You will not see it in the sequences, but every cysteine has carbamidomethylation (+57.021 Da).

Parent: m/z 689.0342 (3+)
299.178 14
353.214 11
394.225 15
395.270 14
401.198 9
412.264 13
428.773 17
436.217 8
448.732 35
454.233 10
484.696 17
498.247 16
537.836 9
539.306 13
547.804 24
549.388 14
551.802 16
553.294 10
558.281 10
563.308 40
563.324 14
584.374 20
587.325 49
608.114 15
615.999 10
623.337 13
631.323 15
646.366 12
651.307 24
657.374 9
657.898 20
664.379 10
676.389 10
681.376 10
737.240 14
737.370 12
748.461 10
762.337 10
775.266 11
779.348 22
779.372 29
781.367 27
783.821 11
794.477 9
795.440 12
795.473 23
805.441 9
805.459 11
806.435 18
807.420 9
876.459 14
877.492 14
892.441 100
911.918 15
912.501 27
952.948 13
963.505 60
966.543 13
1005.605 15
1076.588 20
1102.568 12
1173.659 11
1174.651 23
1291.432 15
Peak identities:
394.23: y7-H2O(2+)
401.20: ISAE internal
551.80: b9(2+)
563.32: y5
587.33: y11(2+)
646.37: b12-H3PO4(2+)
651.31: b5
676.39: y6
681.38: b6-H3PO4
762.34: b6-NH3
779.37: b6
794.48: b7-H3PO4
805.44: y7
892.44: b7
963.51: y9
1076.59: y10
1102.57: b9
1173.66: y11
Possible identities: {"KLS(+79.97)EIQIPISAELPAFTK": "85%"}
Mass error: -4.9 ppm; Bonds covered: 8 of 17; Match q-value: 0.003; Residues whose order the peaks leave open: K1-I5, S10-A11, P14-K18

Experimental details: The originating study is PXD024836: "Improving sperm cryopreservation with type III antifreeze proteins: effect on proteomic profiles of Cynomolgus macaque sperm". Recorded for this sample: organism: Macaca fascicularis; material: sperm. Digested with trypsin. Acquisition instrument: timsTOF Pro.